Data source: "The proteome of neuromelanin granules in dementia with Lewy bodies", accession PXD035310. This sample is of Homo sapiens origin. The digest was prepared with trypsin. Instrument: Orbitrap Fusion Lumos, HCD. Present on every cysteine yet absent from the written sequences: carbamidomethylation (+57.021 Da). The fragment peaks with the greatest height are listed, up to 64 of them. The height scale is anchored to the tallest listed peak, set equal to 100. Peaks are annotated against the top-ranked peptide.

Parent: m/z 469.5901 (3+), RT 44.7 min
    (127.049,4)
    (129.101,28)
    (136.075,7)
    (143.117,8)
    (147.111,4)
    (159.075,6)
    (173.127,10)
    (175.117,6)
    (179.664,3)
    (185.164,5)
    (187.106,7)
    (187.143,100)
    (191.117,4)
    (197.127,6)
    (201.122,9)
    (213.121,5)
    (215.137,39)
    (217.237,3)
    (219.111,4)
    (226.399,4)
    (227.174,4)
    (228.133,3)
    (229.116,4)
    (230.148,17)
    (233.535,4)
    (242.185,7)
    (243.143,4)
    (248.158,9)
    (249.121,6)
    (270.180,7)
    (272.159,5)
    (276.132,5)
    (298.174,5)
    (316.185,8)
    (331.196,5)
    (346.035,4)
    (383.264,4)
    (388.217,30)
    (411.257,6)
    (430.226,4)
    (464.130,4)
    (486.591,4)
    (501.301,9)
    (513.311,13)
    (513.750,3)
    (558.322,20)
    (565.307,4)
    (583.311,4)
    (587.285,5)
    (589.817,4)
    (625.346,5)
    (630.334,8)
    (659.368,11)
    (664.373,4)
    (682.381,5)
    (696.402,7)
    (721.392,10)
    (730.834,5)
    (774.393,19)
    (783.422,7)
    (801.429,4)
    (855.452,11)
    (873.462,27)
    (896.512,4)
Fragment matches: no assignments
Top candidate: none found
Precursor neutral mass: 1405.748 Da